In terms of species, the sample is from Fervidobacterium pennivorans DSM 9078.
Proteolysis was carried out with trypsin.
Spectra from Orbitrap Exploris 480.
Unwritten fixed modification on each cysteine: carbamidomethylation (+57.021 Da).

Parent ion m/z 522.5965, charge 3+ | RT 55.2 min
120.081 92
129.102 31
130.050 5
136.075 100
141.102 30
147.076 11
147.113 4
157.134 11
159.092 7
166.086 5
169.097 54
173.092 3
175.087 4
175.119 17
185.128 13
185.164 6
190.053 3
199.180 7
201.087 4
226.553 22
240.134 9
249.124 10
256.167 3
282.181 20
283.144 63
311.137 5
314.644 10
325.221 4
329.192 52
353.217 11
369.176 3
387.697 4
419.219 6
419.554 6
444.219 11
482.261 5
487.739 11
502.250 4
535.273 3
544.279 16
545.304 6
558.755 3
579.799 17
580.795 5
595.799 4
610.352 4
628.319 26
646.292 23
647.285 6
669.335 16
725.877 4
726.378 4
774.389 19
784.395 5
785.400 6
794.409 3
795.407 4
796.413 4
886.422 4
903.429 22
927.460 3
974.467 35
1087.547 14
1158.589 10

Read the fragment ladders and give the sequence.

For the precursor at m/z 522.5965 in charge state 3+, the neutral mass is 1564.768 Da.

The y series is read from the C-terminus and starts from water plus a proton (19.018):
y1 175.119: +156.101 = R
y3 329.192: +154.073 = maybe G + P; order not shown
y4 444.219: +115.027 = D
y? 646.292: +202.073 = maybe A + M, or D + S; order not shown
y? 774.389: +128.097 = K
y? 903.429: +129.040 = E
y? 974.467: +71.038 = A
y? 1087.547: +113.080 = L/I
y? 1158.589: +71.042 = A
Taking the last y ion from MH+ leaves 407.19 = an unassigned stretch

Sequence with mass gaps: {407.19}ALAEK{202.073}D{154.073}R. Read L as L or I.

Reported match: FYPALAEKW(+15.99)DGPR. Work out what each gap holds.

407.19 Da is FYP, whose residues add up to 407.185.
202.073 Da is W(+15.99), whose residues add up to 202.074.
154.073 Da is GP, whose residues add up to 154.074.
Calculated mass 1564.767 Da; observed 1564.768 Da.

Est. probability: 90%
Ion assignments:
120.081  immonium F
136.075  immonium Y
141.102  int(PA-28)
157.134  int(AL-28)
159.092  immonium W
169.097  int(PA)
173.092  int(AE-28)
175.119  y1
185.128  int(AL)
201.087  int(AE)
256.167  int(ALA)
282.181  int(PAL)
283.144  a2
311.137  b2
314.644  y5-18^2
329.192  y3
353.217  int(PALA)
387.697  y6^2
419.219  y11^3
419.554  y11^3 M+1
444.219  y4
482.261  int(PALAE)
487.739  y8^2
535.273  y9-18^2
544.279  y9^2
579.799  y10^2
610.352  int(PALAEK)
628.319  y11^2
646.292  y5
774.389  y6
903.429  y7
974.467  y8
1087.547  y9
1158.589  y10